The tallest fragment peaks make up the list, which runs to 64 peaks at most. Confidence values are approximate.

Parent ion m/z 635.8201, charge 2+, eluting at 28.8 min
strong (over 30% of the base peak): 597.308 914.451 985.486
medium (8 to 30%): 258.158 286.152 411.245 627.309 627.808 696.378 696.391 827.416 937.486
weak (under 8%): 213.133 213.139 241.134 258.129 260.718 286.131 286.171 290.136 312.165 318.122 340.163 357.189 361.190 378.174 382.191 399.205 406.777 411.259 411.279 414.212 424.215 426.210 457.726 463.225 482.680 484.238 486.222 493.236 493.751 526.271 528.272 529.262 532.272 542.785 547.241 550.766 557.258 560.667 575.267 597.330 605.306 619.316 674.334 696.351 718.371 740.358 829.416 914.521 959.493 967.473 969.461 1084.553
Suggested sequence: WVASMVADVHR
Assignment confidence: near certain
Modifications: none
Monoisotopic mass: 1269.6288 Da
Matched intensity: 71%
Cleavages seen: 8 of 10
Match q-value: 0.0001
Protein: Fructose-1,6-bisphosphatase class 1 (fbp, Q9A8G9)
Observed mass: 1269.626 Da
Ion assignments: 258.158 [a2], 286.152 [b2], 357.189 [b3], 411.245 [y3], 414.212 [y7++], 426.210 [b4-H2O], 457.726 [y8++], 484.238 [y9-H2O++], 526.271 [y4], 542.785 [y10++], 557.258 [b5-H2O], 575.267 [b5], 597.308 [y5], 627.309 [p-NH3++], 627.808 [p-NH3++ isotope], 674.334 [b6], 696.378 [y6], 827.416 [y7], 914.451 [y8], 967.473 [y9-H2O], 985.486 [y9], 1084.553 [y10]

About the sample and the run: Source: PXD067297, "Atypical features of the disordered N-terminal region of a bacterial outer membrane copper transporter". Sample from Caulobacter vibrioides NA1000. Sample details: strain: NA1000; medium: PYE. The protease used was trypsin. Mass spectrometer used: timsTOF Pro.